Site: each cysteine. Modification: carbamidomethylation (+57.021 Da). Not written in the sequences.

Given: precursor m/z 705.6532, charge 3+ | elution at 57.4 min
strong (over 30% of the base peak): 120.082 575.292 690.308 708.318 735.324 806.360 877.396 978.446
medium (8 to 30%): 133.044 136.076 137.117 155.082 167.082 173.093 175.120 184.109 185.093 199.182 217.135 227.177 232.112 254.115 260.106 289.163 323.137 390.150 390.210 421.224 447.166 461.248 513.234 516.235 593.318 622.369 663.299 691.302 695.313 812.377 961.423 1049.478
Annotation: 120.08 = Imm-F, 133.04 = Imm-C(cam), 155.08 = internal GP, 167.08 = internal PS-H2O, 173.09 = internal AT, 175.12 = y1, 185.09 = internal PS, 232.11 = a2, 260.11 = b2, 289.16 = y2, 390.15 = b3-NH3, 390.21 = y3, 447.17 = b4-NH3, 461.25 = y4, 516.24 = y10-H2O++, 575.29 = y5, 690.31 = b6-H2O, 695.31 = y14-H2O++, 708.32 = b6, 735.32 = y6, 806.36 = y7, 877.40 = y8, 961.42 = b9-H2O, 978.45 = y9, 1049.48 = y10
Match: QMFGPFPSSSATAACNATNR
Confidence: secure, 99%
Not ruled out: nothing close
Elemental formula: C88H135N27O30S2; Mass error: +3.2 ppm; Source protein: Activating signal cointegrator 1 complex subunit 3 (ASCC3, Q8N3C0); Protein positions: 117-136; Taxon: Homo sapiens; Measured neutral mass: 2113.938 Da

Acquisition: Organism: Homo sapiens. Sample details: extract: whole proteome; method: triplex SILAC (light/medium/heavy), basic reversed-phase fractionation, Q Exactive; silac mix: light DMSO, medium lenalidomide 1 uM, heavy lenalidomide 10 uM; fraction: 13. Proteins were digested with trypsin. The peptide ions were fragmented by HCD.